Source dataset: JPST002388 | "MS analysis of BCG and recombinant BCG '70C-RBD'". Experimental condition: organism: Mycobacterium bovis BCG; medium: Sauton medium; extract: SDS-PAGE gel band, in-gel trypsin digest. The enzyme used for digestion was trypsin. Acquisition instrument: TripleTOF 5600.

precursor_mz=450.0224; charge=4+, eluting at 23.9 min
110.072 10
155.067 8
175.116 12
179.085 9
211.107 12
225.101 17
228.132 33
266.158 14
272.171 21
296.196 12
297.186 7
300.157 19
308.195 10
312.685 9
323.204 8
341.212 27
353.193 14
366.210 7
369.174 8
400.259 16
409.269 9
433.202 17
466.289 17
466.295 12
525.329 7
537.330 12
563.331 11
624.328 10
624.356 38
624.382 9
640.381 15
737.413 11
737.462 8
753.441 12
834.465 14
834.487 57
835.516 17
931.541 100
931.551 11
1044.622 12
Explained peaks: 175.116: y1 +R; 272.171: y2 +P; 400.259: y3 +K; 537.330: y4 +H; 624.356: y5 +S; 312.685: y5++; 834.487: y7 +PL; 931.551: y8 +P; 1044.622: y9 +L; 228.132: b2 +LN; 341.212: b3 +L; 525.329: b5 +LA; 753.441: b7 +DL; 211.107: b2-NH3; 323.204: b3-H2O; 266.158: internal HK; 308.195: internal LPP; 353.193: internal SHK; 110.072: imm. H
First choice: LNLLADLLPPLSHKPR (99%)
Mods: none; Monoisotopic mass: 1796.0672 Da; Explained intensity: 50%; Backbone bonds with an ion: 11 of 15; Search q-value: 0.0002; Measured neutral mass: 1796.060 Da; Residues the ladder does not order: L1-N2, L4-A5, D6-L7, P10-L11